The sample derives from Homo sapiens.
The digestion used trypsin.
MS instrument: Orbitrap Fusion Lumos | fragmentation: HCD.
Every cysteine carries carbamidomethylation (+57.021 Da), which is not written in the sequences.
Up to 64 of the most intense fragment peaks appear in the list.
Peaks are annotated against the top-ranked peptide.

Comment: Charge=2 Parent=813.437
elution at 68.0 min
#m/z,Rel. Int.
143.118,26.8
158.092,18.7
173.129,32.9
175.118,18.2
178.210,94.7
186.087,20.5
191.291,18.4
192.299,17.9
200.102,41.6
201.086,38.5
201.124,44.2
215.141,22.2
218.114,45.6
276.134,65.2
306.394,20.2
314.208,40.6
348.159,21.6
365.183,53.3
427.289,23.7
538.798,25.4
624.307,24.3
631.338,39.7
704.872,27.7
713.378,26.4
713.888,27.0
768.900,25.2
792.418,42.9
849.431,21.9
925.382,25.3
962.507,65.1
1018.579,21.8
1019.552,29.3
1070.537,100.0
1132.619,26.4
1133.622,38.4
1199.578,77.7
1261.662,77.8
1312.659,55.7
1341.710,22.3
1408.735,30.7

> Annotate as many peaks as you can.
175.118 → y1+
624.307 → y5+
1070.537 → y8+
1199.578 → y9+
1312.659 → y10+
713.378 → y11++
201.124 → b2+
314.208 → b3+
427.289 → b4+
158.092 → y1-NH3+
849.431 → y6-NH3+
1408.735 → y11-NH3+
704.872 → y11-NH3++
173.129 → a2+

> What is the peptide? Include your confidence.
SIILEGFK(+114.04)SYAQR
Reliability: 99%

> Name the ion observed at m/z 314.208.
At m/z 314.208: b3+, corresponding to the first 3 residues (SII), charge 1+.

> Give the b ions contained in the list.
b2, b3 and b4.

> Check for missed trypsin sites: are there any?
Count: 0.

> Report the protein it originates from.
Structural maintenance of chromosomes protein 2 (SMC2, O95347), residues 5 to 17.